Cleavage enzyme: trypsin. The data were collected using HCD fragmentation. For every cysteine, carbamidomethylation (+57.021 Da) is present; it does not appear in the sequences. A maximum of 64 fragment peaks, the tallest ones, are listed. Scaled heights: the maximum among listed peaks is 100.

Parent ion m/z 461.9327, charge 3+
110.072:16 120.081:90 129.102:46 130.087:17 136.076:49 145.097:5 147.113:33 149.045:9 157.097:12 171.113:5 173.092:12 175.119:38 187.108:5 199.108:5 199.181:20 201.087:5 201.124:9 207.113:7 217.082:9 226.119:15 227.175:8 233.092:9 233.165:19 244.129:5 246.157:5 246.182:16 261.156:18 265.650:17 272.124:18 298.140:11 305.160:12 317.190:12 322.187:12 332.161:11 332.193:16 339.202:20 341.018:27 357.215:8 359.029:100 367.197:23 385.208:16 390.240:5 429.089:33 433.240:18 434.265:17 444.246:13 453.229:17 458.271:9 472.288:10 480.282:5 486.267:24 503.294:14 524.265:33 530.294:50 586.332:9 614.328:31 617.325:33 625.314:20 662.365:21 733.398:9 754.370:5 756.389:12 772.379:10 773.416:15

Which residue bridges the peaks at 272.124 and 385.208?
Here the gap is 113.084, a match for leucine or isoleucine (L/I) with its residue mass of 113.084.

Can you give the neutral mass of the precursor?
Taking the proton mass 1.00728 off the m/z and then multiplying by 3 gives 1382.776 Da.

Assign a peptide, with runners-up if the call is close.
EAALILGVSPTANK, probability 0.99

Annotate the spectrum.
530.29: y5, 129.10: y1-H2O, 147.11: y1, 617.33: y6, 367.20: b4-H2O, 261.16: y2, 272.12: b3, 433.24: y4, 265.65: y5^2, 130.09: y1-NH3, 332.19: y3, 385.21: b4, 773.42: y8, 173.09: a2, 756.39: y8-NH3, 357.22: a4, 201.09: b2, 244.13: a3, 480.28: b5-H2O
Probably mixed in: RISEQFTAMFR/3 at m/z 462.57, with 175.12: y1, 322.19: y2, 453.23: y3, 486.27: b4, 524.27: y4, 614.33: b5, 625.31: y5, 772.38: y6